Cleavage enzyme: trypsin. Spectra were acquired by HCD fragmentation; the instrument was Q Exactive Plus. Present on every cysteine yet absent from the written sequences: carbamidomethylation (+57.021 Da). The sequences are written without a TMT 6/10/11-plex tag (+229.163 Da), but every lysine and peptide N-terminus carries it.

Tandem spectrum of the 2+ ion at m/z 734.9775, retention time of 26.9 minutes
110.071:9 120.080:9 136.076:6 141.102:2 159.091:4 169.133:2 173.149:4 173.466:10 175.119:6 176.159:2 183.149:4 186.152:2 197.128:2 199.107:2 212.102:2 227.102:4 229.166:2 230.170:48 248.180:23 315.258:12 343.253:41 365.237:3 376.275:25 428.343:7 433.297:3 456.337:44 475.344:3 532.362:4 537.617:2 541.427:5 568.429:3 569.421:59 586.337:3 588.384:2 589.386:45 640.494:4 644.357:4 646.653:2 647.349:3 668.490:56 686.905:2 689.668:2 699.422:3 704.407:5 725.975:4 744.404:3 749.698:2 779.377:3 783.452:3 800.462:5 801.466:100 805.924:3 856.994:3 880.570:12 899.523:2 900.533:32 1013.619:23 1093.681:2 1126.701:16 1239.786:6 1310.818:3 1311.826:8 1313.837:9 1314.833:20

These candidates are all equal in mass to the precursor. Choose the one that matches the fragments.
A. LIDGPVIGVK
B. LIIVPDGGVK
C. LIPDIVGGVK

Answer: B
Matching the b and y ions to the spectrum gives 8 for A, 15 for B and 10 for C.

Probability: 99%
What each peak is: [(169.133, "VP-CO internal"), (197.128, "VP internal"), (230.170, "whole tag"), (315.258, "a1"), (343.253, "b1"), (376.275, "y1"), (428.343, "a2"), (456.337, "b2"), (475.344, "y2"), (532.362, "y3"), (541.427, "a3"), (569.421, "b3"), (589.386, "y4"), (640.494, "a4"), (668.490, "b4"), (704.407, "y5"), (725.975, "precursor-H2O^2"), (783.452, "y6-H2O"), (801.466, "y6"), (880.570, "b6"), (900.533, "y7"), (1013.619, "y8"), (1093.681, "b9"), (1126.701, "y9")]